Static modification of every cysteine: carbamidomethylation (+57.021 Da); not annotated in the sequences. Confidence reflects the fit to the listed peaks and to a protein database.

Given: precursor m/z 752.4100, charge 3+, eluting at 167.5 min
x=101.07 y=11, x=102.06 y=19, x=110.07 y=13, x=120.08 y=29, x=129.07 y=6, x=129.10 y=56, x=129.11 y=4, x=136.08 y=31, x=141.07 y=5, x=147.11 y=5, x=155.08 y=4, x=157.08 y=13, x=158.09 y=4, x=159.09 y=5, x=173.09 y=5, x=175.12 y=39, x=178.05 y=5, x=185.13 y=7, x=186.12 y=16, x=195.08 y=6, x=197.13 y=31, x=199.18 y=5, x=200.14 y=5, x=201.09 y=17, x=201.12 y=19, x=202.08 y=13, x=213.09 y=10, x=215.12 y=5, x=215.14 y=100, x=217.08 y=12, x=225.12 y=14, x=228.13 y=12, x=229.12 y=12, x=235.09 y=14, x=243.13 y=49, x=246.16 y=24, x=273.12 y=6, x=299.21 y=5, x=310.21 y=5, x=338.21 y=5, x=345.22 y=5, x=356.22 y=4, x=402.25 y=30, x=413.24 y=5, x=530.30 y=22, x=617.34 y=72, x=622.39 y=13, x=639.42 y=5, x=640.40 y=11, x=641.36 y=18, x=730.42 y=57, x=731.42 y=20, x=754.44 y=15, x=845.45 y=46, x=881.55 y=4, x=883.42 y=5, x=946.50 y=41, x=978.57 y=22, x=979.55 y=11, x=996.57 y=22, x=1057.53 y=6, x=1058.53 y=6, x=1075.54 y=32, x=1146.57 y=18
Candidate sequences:
1. ELLGKVQLDLAETDLSQGVAR (confidence 99%)
PTMs: none | Formula: C97H167N27O34 | Mass error: -3.9 ppm | Intensity explained: 71% | Bond coverage: 17 of 20 | Species: Homo sapiens | Residues the ladder does not order: E1-L2, K5-V6, Q7-L8
Explained peaks: a_2+ 215.14; y_6+ 617.34; y_7+ 730.42; b_2+ 243.13; y_8+ 845.45; y_9+ 946.50; y_1+ 175.12; y_10+ 1075.54; y_4+ 402.25; y_2+ 246.16; b_9-H2O+ 978.57; y_5+ 530.30; b_9+ 996.57; a_1+ 102.06; internal LS 201.12; y_11+ 1146.57; internal AE 201.09; internal GK 186.12; b_2-H2O+ 225.12; b_6-H2O+ 622.39; internal TD 217.08; internal LD 229.12; internal VQ 228.13; b_6+ 640.40; b_9-NH3+ 979.55; immonium Q 101.07; internal LA 185.13; internal SQG 273.12; y_10-H2O+ iso1 1058.53; y_10-H2O+ 1057.53; internal LGK 299.21; b_4+ 413.24; y_3+ 345.22; b_3-H2O+ 338.21; internal VQ-CO 200.14; internal AE-CO 173.09; immonium R 129.11; b_8+ 881.55; b_3+ 356.22; y_1-NH3+ 158.09

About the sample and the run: Origin (species): Homo sapiens. Sample conditions: material: peripheral blood mononuclear cells; treatment: untreated control; extract: cytoplasmic proteins; method: LC-MS/MS, Q Exactive. The proteins were cleaved with trypsin. Fragmentation was carried out by HCD.